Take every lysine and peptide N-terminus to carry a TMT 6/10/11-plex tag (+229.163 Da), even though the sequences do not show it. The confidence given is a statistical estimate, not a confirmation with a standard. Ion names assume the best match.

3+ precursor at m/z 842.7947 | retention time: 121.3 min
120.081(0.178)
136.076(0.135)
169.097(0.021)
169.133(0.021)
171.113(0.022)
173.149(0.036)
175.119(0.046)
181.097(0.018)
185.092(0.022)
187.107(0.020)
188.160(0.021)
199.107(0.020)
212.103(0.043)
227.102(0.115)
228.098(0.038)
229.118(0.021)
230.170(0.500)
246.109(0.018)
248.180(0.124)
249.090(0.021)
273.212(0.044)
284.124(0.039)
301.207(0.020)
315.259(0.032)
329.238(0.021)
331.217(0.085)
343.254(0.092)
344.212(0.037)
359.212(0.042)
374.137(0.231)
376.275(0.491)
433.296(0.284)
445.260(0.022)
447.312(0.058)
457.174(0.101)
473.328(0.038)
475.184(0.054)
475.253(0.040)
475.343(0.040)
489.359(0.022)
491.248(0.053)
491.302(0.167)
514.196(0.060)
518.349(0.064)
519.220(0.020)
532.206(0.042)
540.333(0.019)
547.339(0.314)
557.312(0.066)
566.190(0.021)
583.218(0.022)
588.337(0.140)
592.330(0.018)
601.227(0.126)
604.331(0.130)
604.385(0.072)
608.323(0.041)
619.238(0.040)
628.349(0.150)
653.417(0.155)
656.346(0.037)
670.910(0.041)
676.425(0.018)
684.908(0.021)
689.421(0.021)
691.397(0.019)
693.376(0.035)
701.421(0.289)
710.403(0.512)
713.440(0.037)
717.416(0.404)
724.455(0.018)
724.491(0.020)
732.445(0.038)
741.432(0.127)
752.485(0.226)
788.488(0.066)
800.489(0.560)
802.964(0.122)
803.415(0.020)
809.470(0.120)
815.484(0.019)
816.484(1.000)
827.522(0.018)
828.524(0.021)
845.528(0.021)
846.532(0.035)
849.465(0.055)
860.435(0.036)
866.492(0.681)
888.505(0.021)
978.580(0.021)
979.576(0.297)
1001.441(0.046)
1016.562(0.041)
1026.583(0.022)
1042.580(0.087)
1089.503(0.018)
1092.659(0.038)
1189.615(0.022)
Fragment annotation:
376.275: y(1)+
433.296: y(2)+
547.339: y(3)+
710.403: y(4)+
809.470: y(5)+
866.492: y(6)+
979.576: y(7)+
1092.659: y(8)+
344.212: b(1)+
491.248: b(2)+
604.331: b(3)+
717.416: b(4)+
816.484: b(5)+
1042.580: b(7)+
1189.615: b(8)+
693.376: y(4)-NH3+
849.465: y(6)-NH3+
540.333: b(3)-CH4SO+
653.417: b(4)-CH4SO+
752.485: b(5)-CH4SO+
978.580: b(7)-CH4SO+
689.421: a(4)+
788.488: a(5)+
171.113: IG internal
199.107: PE-CO internal
227.102: PE internal
228.098: TGS-H2O internal
246.109: TGS internal
249.090: M(+15.99)T internal
374.137: PEM(+15.99) internal
475.184: PEM(+15.99)T internal
532.206: PEM(+15.99)TG internal
619.238: PEM(+15.99)TGS internal
136.076: immonium Y
230.170: whole tag
Top hit: NM(+15.99)IIVPEM(+15.99)TGSIIGVYNGK
Confidence in the match: firm, 99%
Mods: oxidation on M2 and oxidation on M8; Mass error: -0.6 ppm; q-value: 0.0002; Source protein: 40S ribosomal protein S15 (RpS15, Q7JZW2); Residues: 85-103; Protein's organism: Drosophila melanogaster; Order not fixed by the main ion series: P6-E7, T9-S11

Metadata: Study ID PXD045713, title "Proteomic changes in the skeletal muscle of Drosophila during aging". Sample from Drosophila melanogaster. Recorded for this sample: run type: fraction series; strain: w1118; material: thorax (skeletal muscle), male; mixed conditions: age 1 week and 8 weeks; fraction: 9. Proteolysis was carried out with trypsin. For these measurements the instrument was Orbitrap Fusion and fragmentation was done by HCD.